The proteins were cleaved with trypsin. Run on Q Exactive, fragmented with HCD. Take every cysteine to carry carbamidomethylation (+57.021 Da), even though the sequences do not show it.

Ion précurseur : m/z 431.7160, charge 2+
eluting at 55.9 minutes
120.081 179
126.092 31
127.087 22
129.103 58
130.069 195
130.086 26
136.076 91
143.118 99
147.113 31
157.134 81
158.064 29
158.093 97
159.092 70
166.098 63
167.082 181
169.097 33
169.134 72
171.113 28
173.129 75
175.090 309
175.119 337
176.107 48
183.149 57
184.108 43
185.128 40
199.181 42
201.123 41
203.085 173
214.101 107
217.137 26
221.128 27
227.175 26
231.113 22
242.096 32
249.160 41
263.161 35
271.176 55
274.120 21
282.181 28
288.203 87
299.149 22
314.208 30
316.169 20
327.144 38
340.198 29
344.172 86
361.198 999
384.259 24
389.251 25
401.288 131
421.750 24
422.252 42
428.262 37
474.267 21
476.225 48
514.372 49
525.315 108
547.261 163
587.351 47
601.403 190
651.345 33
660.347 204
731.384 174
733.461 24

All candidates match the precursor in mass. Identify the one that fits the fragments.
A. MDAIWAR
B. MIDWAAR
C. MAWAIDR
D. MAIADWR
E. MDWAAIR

Choice D, MAIADWR. Matching b and y ions: 2 for A, 2 for B, 5 for C, 8 for D and 3 for E.

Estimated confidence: 99%
Fragment annotation:
361.198 y2
175.119 y1
175.090 a2
660.347 y5
731.384 y6
203.085 b2
547.261 y4
158.093 y1-NH3
344.172 y2-NH3
157.134 internal-AI-CO
159.092 immonium W
476.225 y3
185.128 internal-AI
316.169 b3